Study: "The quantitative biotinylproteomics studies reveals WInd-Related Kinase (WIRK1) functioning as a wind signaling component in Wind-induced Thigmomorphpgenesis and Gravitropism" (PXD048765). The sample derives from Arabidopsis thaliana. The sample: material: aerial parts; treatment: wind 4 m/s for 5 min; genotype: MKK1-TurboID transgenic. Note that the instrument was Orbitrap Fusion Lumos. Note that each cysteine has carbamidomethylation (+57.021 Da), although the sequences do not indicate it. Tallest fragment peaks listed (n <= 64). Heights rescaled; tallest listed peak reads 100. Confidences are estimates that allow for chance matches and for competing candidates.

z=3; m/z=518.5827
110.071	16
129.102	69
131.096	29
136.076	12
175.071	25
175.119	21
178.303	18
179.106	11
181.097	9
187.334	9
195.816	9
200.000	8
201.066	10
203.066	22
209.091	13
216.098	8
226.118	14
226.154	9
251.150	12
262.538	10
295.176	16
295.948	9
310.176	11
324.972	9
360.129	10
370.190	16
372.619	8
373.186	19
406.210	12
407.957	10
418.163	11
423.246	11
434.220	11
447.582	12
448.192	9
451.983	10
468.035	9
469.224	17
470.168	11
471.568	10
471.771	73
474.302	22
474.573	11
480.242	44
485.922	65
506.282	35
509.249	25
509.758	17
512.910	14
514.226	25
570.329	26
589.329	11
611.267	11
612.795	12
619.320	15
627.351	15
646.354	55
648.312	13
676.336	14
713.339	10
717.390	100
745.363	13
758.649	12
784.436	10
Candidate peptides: {"DSNKS[Phospho]PKAGDSVLR": "99%"}
Error: +1.0 ppm
Fragment matches:
y1: 175.119
y4: 474.302
y5: 589.329
y6: 646.354
y7: 717.390
y8++: 423.246
y9++: 471.771
y11++: 619.320
y12++: 676.336
y13+++: 480.242
b2: 203.066
y10-H3PO4++: 506.282
y11-H3PO4++: 570.329
y12-H3PO4++: 627.351
b5-H3PO4: 514.226
b7-H3PO4++: 370.190
b9-H3PO4++: 434.220
a2: 175.071
prec-H3PO4+++: 485.922
prec-NH3+++: 512.910
internal PK: 226.154